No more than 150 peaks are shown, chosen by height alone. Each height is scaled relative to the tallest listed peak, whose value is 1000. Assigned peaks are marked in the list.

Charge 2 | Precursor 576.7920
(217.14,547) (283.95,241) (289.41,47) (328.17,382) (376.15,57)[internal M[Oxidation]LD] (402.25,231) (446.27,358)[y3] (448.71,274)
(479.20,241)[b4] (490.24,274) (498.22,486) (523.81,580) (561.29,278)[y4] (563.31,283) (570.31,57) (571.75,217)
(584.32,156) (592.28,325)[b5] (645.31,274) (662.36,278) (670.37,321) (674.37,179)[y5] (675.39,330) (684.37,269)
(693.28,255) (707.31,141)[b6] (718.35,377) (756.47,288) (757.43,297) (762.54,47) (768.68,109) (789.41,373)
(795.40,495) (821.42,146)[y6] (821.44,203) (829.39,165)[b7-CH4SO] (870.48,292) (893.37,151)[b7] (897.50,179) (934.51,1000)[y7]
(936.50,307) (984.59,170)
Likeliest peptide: SMIM[Oxidation]LDWLK
Confidence: confident
Modifications: oxidation on M4; Monoisotopic mass: 1151.5719 Da; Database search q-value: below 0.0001; Protein match: Uncharacterized protein (Amuc_1599, B2ULN2); Location: 565-573; Organism: Akkermansia muciniphila; Residues the ladder does not order: S1-M2, L8-K9

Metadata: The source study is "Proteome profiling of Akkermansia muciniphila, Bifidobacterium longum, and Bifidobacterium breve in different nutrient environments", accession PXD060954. Source species: Akkermansia muciniphila ATCC BAA-835. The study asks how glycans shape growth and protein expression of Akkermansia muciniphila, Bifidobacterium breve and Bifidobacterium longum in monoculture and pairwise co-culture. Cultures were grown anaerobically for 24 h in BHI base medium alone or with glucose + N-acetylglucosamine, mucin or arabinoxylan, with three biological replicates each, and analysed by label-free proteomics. Sample conditions: strain: ATCC BAA-835; treatment: monoculture; medium: BHI base medium; material: cell pellet; time: 24 h. Enzyme: trypsin. Acquisition instrument: timsTOF Pro.